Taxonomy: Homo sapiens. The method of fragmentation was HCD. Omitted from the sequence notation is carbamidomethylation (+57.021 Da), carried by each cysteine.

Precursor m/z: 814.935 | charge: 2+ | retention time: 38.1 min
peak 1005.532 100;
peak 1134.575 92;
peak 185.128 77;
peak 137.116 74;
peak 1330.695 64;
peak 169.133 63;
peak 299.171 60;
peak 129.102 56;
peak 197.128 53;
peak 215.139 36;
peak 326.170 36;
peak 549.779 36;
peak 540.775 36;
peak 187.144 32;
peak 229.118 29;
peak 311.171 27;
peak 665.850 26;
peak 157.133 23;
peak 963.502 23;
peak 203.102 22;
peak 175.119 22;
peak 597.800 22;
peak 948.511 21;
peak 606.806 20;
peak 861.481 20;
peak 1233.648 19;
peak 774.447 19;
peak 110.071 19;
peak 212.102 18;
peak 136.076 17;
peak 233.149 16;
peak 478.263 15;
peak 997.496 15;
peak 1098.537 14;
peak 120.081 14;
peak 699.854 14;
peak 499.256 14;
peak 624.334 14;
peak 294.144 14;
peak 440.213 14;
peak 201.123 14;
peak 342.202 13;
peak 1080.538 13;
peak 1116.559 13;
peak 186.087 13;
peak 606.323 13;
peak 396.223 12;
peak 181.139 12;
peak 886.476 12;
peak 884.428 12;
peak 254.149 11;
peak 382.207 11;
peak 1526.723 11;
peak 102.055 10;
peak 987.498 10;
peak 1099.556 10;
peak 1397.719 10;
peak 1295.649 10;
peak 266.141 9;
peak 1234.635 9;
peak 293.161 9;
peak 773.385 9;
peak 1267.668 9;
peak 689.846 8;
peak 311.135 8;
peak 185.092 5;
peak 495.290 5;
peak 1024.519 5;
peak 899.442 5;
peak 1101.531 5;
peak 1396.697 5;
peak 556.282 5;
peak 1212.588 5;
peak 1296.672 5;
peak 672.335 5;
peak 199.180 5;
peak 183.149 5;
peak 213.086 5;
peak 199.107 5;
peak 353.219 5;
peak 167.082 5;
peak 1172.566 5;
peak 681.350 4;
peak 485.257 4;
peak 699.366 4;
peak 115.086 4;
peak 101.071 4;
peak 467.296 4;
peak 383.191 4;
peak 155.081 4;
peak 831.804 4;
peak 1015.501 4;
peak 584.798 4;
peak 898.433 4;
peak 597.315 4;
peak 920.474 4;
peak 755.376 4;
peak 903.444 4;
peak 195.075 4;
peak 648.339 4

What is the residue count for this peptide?
A total of 16 residues.

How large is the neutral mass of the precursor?
1627.855 Da, where the mass equals 2 times (m/z − 1.00728).

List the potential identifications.
- IANPVEGSSGRQVTIT (very high, 99%)

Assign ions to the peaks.
233.149 [y2] | 774.447 [y7] | 861.481 [y8] | 948.511 [y9] | 1005.532 [y10] | 1134.575 [y11] | 1233.648 [y12] | 1330.695 [y13] | 665.850 [y13++] | 185.128 [b2] | 299.171 [b3] | 396.223 [b4] | 495.290 [b5] | 624.334 [b6] | 681.350 [b7] | 648.339 [b13++] | 102.055 [y1-H2O] | 215.139 [y2-H2O] | 1116.559 [y11-H2O] | 478.263 [b5-NH3] | 606.323 [b6-H2O] | 157.133 [a2] | 467.296 [a5] | 311.171 [internal NPV] | 326.170 [internal PVE] | 382.207 [internal ANPV] | 383.191 [internal PVEG] | 440.213 [internal NPVE] | 101.071 [imm Q]

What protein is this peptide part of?
Poly(rC)-binding protein 1 (PCBP1, Q15365), residues 315 to 330.

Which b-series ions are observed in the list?
b2, b3, b4, b5, b6, b7 and b13.